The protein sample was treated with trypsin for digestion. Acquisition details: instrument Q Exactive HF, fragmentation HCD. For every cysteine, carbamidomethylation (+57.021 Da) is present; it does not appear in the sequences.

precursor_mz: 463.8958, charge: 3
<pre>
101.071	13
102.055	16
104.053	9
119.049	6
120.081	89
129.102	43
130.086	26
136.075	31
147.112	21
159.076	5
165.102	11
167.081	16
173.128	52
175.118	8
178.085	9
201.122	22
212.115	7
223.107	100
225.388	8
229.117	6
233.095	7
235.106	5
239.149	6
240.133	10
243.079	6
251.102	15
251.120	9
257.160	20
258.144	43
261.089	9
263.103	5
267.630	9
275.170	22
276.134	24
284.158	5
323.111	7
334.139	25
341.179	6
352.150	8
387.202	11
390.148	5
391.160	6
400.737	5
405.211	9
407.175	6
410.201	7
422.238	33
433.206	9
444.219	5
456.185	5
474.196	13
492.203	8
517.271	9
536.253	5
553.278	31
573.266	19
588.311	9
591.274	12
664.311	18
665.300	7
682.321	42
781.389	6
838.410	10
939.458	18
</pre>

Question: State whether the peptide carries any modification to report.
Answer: The answer is no.

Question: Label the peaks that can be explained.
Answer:
y(1)	147.112
y(2)	275.170
y(3)	422.238
y(4)	553.278
y(5)	682.321
y(6)	781.389
y(7)	838.410
y(8)	939.458
b(2)	251.102
b(3)	352.150
y(1)-H2O	129.102
y(1)-NH3	130.086
y(2)-H2O	257.160
y(2)-NH3	258.144
y(3)-NH3	405.211
y(4)-NH3	536.253
y(5)-H2O	664.311
y(5)-NH3	665.300
b(3)-H2O	334.139
b(4)-H2O	433.206
b(6)-H2O	591.274
a(2)	223.107
internal TG	159.076
internal TV-CO	173.128
internal TV	201.122
internal VE	229.117
internal EM-CO	233.095
internal EM-H2O	243.079
internal EM	261.089
internal FQ	276.134
internal MFQ	407.175
imm. Q	101.071
imm. E	102.055
imm. M	104.053
imm. F	120.081
imm. Y	136.075

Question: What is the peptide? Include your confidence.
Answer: SYTVTGVEMFQK
Probability correct: 99%